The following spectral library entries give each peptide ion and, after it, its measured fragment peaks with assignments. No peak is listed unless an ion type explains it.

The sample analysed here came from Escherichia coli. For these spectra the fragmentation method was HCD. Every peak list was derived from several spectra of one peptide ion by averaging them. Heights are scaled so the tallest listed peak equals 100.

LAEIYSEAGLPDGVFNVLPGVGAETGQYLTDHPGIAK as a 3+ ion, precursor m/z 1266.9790
262.119 : 9 [internal FN]
270.109 : 8 [internal PDG]
314.171 : 62 [b3]
369.177 : 16 [internal PDGV]
399.261 : 10 [a4]
427.256 : 16 [b4]
477.235 : 13 [internal AEIY]
485.309 : 39 [y5]
516.245 : 11 [internal PDGVF]
562.323 : 7 [a5]
590.318 : 8 [b5]
622.370 : 28 [y6]
737.394 : 6 [y7]
788.385 : 6 [b7-18]
806.396 : 6 [b7]
829.416 : 8 [y16(2+)]
838.443 : 12 [y8]
877.431 : 7 [b8]
916.441 : 13 [b9-18]
934.452 : 26 [b9]
947.478 : 7 [y19-17(2+)]
951.526 : 9 [y9]
955.986 : 59 [y19(2+)]
1012.531 : 17 [y20(2+)]
1029.526 : 8 [b10-18]
1047.536 : 12 [b10]
1114.588 : 10 [y10]
1299.667 : 12 [y12]
1368.194 : 7 [y27-17(2+)]
1376.705 : 32 [y27(2+)]
1400.714 : 12 [y13]
1461.753 : 6 [y29(2+)]
1529.756 : 8 [y14]
1657.819 : 31 [y16]
1813.909 : 7 [y18]
1892.953 : 7 [y19-18]
1910.972 : 100 [y19]
2024.052 : 18 [y20]
Match confidence: 0.99